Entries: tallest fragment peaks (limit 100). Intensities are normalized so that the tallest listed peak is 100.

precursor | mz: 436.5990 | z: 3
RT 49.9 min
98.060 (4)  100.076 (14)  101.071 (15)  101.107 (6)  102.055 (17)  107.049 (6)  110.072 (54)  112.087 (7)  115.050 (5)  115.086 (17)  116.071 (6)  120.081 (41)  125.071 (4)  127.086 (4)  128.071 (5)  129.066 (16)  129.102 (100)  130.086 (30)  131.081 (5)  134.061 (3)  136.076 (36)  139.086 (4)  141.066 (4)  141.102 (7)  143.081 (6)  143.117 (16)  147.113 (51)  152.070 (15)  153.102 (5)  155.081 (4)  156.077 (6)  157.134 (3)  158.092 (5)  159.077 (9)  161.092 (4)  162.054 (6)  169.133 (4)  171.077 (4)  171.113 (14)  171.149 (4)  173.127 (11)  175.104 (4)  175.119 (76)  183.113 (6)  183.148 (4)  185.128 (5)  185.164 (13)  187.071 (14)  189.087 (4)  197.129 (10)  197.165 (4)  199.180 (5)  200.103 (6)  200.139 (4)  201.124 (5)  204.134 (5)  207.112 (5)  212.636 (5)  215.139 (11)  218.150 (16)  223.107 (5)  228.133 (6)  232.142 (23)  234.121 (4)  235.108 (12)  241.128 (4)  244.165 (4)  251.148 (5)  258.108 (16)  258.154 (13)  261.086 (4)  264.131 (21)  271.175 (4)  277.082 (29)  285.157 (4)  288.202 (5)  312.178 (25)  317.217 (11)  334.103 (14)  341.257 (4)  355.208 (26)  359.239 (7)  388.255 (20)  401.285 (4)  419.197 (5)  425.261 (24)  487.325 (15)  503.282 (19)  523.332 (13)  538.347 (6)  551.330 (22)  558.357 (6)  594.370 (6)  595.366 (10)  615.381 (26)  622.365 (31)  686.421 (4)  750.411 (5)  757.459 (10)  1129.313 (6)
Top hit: TRPPVAAGAVGLAK
Assignment confidence: almost certain, 99%
Modified residues: none
Formula: C58H102N18O16
Error: +2.3 ppm
Share of listed intensity explained: 35%
Source protein: Geranylgeranyl transferase type-2 subunit beta (RABGGTB, H0ZJL8)
Protein positions: 282-295
Explained peaks:
129.10	y(1)-H2O
147.11	y(1)
622.37	b(6)
130.09	y(1)-NH3
615.38	y(7)
355.21	b(3)
551.33	b(5)
388.26	y(4)
218.15	y(2)
487.33	y(5)
258.15	b(2)
523.33	a(5)
757.46	y(9)
112.09	immonium R-NH3
228.13	internal GAV
101.11	immonium K
200.10	internal AAG
558.36	y(6)
594.37	a(6)
201.12	y(2)-NH3
241.13	b(2)-NH3
200.14	y(2)-H2O
285.16	internal GAVG
244.17	y(5)++
686.42	y(8)

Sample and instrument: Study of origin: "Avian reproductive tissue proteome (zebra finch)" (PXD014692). Organism: Taeniopygia guttata. Sample details: run type: fraction series; extract: RIPA buffer protein extract, SDS-PAGE in-gel tryptic digest. Cleaved with trypsin. How were the spectra acquired? On Q Exactive, using HCD.